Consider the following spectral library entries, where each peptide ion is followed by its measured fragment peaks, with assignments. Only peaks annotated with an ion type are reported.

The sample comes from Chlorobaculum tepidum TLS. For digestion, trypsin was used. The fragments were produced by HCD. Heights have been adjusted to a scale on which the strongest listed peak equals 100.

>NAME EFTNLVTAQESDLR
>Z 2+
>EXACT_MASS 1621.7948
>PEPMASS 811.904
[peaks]
216.098;21 int. TN
228.134;5 int. NL
249.123;21 a(2)
259.108;8 b(2)-H2O
271.176;5 y(2)-NH3
277.118;6 b(2)
288.203;43 y(2)
329.182;7 int. TNL
360.155;6 b(3)-H2O
474.199;9 b(4)-H2O
490.263;12 y(4)
587.280;12 b(5)-H2O
605.292;6 b(5)
619.302;6 y(5)
730.332;6 y(6)-NH3
747.363;15 y(6)
818.402;25 y(7)
919.447;100 y(8)
1018.515;73 y(9)
1131.601;17 y(10)
1245.642;19 y(11)
1346.694;10 y(12)
Chance of being right: 0.99

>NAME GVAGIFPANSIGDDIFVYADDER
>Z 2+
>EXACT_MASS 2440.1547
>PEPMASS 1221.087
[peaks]
228.134;15 b(3)
242.150;19 int. AGI
283.140;29 int. PAN
285.155;42 b(4)
304.162;91 y(2)
370.172;23 int. PANS
419.189;49 y(3)
605.252;43 y(5)
768.314;62 y(6)
867.384;26 y(7)
1014.451;56 y(8)
1127.534;57 y(9)
1242.562;51 y(10)
1414.610;87 y(12)
1527.688;26 y(13)
1896.860;76 y(17)
1897.862;100 y(17) isotope
Chance of being right: 0.98

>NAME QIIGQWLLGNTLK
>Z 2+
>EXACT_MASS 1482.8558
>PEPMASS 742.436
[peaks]
186.087;9 int. GQ
187.144;10 int. TL-CO
197.128;46 int. TL-H2O
214.155;100 a(2)
215.139;5 int. TL
224.139;23 b(2)-H2O
225.123;7 b(2)-NH3
242.150;44 b(2)
260.197;7 y(2)
299.171;17 int. IGQ
337.224;7 b(3)-H2O
338.207;15 b(3)-NH3
355.234;9 b(3)
361.245;8 y(3)
372.166;12 int. GQW
394.246;5 b(4)-H2O
395.229;5 b(4)-NH3
475.288;9 y(4)
485.251;9 int. IGQW
522.304;7 b(5)-H2O
523.286;7 b(5)-NH3
527.804;5 y(9)-H2O++
532.309;57 y(5)
645.393;47 y(6)
708.383;9 b(6)-H2O
709.367;14 b(6)-NH3
733.429;31 parent-H2O++
758.477;38 y(7)
821.469;10 b(7)-H2O
934.548;8 b(8)-H2O
944.555;57 y(8)
1055.584;7 y(9)-NH3
1072.609;6 y(9)
1112.610;15 y(10)-NH3
1129.635;65 y(10)
1225.692;6 y(11)-NH3
1242.719;62 y(11)
Chance of being right: 0.99

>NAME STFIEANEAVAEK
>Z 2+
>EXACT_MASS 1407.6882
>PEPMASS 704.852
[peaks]
186.087;7 int. AN
189.087;17 b(2)
201.087;6 int. EA
221.128;7 int. TF-CO
233.165;57 int. FI-CO
243.134;10 int. IE
244.093;8 int. NE
249.123;4 int. TF
258.144;12 y(2)-H2O
261.159;12 int. FI
276.155;11 y(2)
297.119;8 int. EAN-H2O
300.155;4 int. EAV
315.130;26 int. EAN
318.145;97 b(3)-H2O
336.155;25 b(3)
347.192;44 y(3)
386.167;12 int. ANEA
390.202;4 int. FIE
414.198;10 int. NEAV
444.173;5 int. EANE
446.261;25 y(4)
517.299;20 y(5)
646.339;12 y(6)
760.383;27 y(7)
831.420;53 y(8)
942.452;13 y(9)-H2O
960.463;100 y(9)
1073.547;42 y(10)
1220.617;12 y(11)
Chance of being right: 0.99

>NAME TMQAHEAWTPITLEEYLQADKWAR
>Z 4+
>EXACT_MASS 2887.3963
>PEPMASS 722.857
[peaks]
183.149;81 int. PI-CO
187.144;40 int. IT-CO
205.100;33 a(2)
211.144;28 int. PI
215.139;87 int. IT
243.134;59 int. LE
259.091;15 int. EE
294.183;18 int. TPI-H2O
312.192;41 int. TPI
344.182;18 int. TLE
422.157;17 int. EEY
432.236;23 y(3)
473.221;20 int. TLEE
541.254;15 a(5)
560.330;53 y(4)
569.250;25 b(5)
611.657;16 y(15)+++
640.326;22 y(10)++
675.357;30 y(5)
683.361;15 int. PITLEE
698.292;50 b(6)
704.847;40 y(11)++
746.396;64 y(6)
761.387;21 y(12)++
769.329;62 b(7)
811.912;90 y(13)++
874.452;100 y(7)
916.979;53 y(15)++
927.412;32 a(8)
955.407;41 b(8)
987.538;70 y(8)
1038.446;33 b(9)-H2O
1056.454;36 b(9)
1150.600;61 y(9)
1279.643;41 y(10)
1408.683;45 y(11)
1622.820;25 y(13)
Chance of being right: 0.99